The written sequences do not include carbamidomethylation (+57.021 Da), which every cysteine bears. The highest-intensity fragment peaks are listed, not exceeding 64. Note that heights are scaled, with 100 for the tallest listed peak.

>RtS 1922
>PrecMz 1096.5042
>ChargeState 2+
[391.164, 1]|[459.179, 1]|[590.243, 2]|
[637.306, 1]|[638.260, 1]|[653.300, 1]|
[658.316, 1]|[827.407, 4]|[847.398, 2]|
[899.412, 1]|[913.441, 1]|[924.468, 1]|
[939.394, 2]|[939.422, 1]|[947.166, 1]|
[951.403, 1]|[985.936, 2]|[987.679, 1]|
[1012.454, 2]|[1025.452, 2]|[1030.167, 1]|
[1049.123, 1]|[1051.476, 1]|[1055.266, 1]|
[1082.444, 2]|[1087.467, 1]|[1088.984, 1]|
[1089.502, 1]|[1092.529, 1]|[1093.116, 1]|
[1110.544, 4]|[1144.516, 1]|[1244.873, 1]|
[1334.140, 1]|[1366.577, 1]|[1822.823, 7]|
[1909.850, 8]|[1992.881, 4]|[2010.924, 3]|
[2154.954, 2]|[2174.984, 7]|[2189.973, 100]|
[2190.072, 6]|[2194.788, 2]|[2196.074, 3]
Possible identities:
1. YGSSLYRPWGSGSGFGYSTY | strong, 90%
Monoisotopic mass: 2190.9647 Da | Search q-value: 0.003 | Taxon: Mus musculus | Peptide ends: one end was not made by the enzyme | Stretches of unproven order: Y1-S4, L5-R7, G10-F15, G16-Y17
Peaks accounted for:
y5 590.243
b6-H2O 653.300
b7 827.407
y16++ 899.412
b8 924.468
y11 1082.444
parent-H2O++ 1087.467
b9-H2O 1092.529
b9 1110.544
b17 1822.823
b18 1909.850
b19-H2O 1992.881
b19 2010.924

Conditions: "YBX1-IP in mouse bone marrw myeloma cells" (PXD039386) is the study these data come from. This one is from Mus musculus. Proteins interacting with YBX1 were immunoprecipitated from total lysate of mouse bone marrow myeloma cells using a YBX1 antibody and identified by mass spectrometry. Sample details: material: bone marrow myeloma cells; treatment: immunoprecipitation with anti-YBX1 antibody; extract: YBX1 immunoprecipitate, in-gel trypsin digest. The enzyme used for digestion was trypsin. Fragment spectra were generated by CID and measured on Q Exactive HF.